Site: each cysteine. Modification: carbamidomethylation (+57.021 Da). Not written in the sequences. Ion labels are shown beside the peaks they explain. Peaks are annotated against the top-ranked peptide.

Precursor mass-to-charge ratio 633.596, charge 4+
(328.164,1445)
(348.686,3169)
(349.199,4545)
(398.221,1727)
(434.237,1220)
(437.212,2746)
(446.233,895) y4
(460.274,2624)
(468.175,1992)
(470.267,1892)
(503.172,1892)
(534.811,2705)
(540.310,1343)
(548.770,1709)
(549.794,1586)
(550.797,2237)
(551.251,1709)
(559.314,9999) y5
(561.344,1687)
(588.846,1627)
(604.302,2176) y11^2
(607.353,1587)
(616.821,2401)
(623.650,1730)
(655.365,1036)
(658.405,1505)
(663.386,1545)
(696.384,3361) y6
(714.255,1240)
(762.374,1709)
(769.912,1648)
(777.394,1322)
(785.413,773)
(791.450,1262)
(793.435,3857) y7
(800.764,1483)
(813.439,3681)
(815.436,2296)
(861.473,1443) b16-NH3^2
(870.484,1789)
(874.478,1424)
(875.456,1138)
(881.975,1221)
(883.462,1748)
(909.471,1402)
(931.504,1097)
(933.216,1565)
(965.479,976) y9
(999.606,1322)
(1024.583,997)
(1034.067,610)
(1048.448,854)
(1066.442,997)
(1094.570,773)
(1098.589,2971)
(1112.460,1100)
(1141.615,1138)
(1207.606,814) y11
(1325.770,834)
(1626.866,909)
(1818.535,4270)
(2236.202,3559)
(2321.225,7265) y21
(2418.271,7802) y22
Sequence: IPSAELRPLFSILEGDPHISSPR, probability 90%
Modifications: none
Chemical formula: C114H183N31O34
Matched intensity: 29%
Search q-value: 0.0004
Residues the ladder does not order: S3-I12, L13-E14, G15-D16, S20-R23

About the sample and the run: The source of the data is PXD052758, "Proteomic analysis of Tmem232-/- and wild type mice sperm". Material from Mus musculus was analysed. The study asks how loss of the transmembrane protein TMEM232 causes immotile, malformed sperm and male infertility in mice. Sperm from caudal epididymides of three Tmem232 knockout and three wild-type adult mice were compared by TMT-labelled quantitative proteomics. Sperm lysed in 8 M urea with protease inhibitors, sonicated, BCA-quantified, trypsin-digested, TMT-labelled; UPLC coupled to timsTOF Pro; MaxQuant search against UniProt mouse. Experimental condition: material: sperm from caudal epididymis; time: 8 weeks old; multiplexed genotypes: Tmem232 knockout and wild type. The digest was prepared with trypsin. The instrument in this experiment was timsTOF Pro. These are deconvoluted peaks, so an ion of higher charge, the precursor included, can appear at its 1+ m/z.